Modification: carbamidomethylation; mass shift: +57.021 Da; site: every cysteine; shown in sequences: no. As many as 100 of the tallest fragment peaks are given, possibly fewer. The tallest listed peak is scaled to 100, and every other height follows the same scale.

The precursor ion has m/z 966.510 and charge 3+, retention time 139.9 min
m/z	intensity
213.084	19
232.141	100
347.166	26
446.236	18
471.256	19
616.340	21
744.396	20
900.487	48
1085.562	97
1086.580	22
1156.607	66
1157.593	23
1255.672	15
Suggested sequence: AITNAASGPLAAVESFAAVAGQGVQGIVDGR, 0.90
Molecular formula: C125H205N37O42
Calculated monoisotopic mass: 2896.5043 Da
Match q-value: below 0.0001
Order not shown by the fragments: A1-A5, A6-A18, G21-Q22, G23-V24, G26-I27, G30-R31
Fragment assignments: y2 232.141, y3 347.166, y4 446.236, b5 471.256, y6 616.340, y7 744.396, y9 900.487, y11 1085.562, y12 1156.607, y13 1255.672

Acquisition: The sample analysed here came from Microbacterium sp. The sample: strain: HG3. Protease for the digest: trypsin. Analysis was carried out on Q Exactive HF.